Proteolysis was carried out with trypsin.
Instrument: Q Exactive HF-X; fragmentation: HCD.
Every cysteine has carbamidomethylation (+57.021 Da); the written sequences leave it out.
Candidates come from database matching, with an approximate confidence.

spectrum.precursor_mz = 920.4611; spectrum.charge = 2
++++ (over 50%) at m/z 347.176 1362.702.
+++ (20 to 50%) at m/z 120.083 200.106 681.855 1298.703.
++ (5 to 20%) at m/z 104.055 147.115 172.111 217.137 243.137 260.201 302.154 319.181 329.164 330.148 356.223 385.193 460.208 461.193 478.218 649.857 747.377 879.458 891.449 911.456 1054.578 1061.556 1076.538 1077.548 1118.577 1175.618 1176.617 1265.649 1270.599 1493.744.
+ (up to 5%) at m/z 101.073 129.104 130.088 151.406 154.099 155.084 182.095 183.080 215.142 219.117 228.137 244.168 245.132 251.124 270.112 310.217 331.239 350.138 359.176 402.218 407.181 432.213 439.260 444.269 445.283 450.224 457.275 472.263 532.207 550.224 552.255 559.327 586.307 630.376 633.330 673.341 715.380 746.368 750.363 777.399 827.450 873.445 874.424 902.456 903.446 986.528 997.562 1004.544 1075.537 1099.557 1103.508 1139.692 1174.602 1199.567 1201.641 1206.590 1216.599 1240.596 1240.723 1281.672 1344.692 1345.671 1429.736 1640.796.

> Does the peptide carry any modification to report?
Yes, it bears oxidation on M11.

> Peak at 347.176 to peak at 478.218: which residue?
The spacing comes out at 131.042. That corresponds to methionine (M), residue mass 131.040.

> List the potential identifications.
{"QAFMPFGGINM(+15.99)ANNALK": "almost certain"}

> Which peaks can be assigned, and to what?
147.115: y1, 260.201: y2, 331.239: y3, 445.283: y4, 559.327: y5, 777.399: y7, 891.449: y8, 1061.556: y10, 1118.577: y11, 1265.649: y12, 633.330: y12^2+, 1362.702: y13, 681.855: y13^2+, 1493.744: y14, 747.377: y14^2+, 200.106: b2, 347.176: b3, 478.218: b4, 129.104: y1-18, 130.088: y1-17, 827.450: y8-64, 874.424: y8-17, 997.562: y10-64, 1054.578: y11-64, 1298.703: y13-64, 1345.671: y13-17, 649.857: y13-64^2+, 673.341: y13-17^2+, 715.380: y14-64^2+, 182.095: b2-18, 183.080: b2-17, 329.164: b3-18, 330.148: b3-17, 460.208: b4-18, 461.193: b4-17, 101.073: a1, 172.111: a2, 319.181: a3, 450.224: a4, 911.456: p-18^2+, 217.137: int(PF-28), 219.117: int(AF), 228.137: int(IN), 245.132: int(PF), 302.154: int(PFG), 359.176: int(PFGG), 472.263: int(PFGGI), 586.307: int(PFGGIN), 104.055: M immonium, 120.083: F immonium

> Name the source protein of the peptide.
Formate acetyltransferase (pflB, A0A2R8A076, Carnobacterium divergens), residues 100 to 116.

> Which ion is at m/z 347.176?
That's b3 at m/z 347.176, in other words the first 3 residues (QAF), charge 1+.

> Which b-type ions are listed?
b2, b3 and b4.